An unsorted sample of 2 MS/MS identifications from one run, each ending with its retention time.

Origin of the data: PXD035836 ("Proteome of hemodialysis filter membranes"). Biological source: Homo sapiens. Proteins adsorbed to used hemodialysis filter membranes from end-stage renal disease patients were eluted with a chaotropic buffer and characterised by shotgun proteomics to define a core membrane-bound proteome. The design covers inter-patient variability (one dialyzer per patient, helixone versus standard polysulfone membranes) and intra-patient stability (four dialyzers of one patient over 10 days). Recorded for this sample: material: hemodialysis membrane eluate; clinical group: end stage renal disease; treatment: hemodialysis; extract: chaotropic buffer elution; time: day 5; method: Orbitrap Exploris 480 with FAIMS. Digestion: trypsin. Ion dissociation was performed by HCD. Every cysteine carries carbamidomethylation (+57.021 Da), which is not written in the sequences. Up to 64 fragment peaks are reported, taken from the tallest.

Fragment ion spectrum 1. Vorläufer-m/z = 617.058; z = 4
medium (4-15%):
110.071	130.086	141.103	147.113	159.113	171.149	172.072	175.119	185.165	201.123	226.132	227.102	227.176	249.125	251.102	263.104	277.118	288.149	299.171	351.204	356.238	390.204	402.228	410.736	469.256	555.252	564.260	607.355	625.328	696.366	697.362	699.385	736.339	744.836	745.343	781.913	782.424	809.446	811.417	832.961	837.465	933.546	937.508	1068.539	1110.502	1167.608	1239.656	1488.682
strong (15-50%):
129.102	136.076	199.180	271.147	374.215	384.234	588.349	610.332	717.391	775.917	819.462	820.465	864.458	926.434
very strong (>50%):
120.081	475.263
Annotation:
y1 175.12
y4 374.22
y5 475.26
y6 588.35
y7 717.39
y8 864.46
y11 1239.66
b2 271.15
b3 384.23
b5 610.33
b6 697.36
b8 811.42
b9 926.43
b11 2+ 564.26
b14 1488.68
b14 2+ 744.84
y7-H2O 699.39
b11-NH3 1110.50
b11-H2O 2+ 555.25
b14-NH3 2+ 736.34
a3 356.24
PE internal 227.10
FE-CO internal 249.13
FD internal 263.10
FE internal 277.12
IFE internal 390.20
F immonium 120.08
b14 2+ M+1 745.34
Putative peptide: NRIPESGGDNSVFDIFELTGAAR, 0.99
RT: 93.3 min

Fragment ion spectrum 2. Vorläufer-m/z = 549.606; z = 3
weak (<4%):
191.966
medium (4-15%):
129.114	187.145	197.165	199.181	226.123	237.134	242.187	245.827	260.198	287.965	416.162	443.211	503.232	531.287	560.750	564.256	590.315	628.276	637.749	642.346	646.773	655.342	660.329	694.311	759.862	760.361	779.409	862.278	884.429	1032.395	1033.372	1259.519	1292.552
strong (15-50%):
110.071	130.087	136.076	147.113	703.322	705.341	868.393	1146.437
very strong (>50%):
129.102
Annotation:
y1 147.11
y2 260.20
y5 590.32
y6 705.34
y8 2+ 503.23
y9 2+ 560.75
y11 1292.55
y11 2+ 646.77
y12 2+ 703.32
y13 2+ 759.86
b2 242.19
b6 642.35
b7 779.41
b12 2+ 694.31
y1-H2O 129.10
y1-NH3 130.09
b10-NH3 2+ 564.26
b11-H2O 2+ 628.28
H immonium 110.07
Y immonium 136.08
y13 2+ M+1 760.36
Putative peptide: KLIGDDHYDSENIK, 0.99
RT: 27.3 min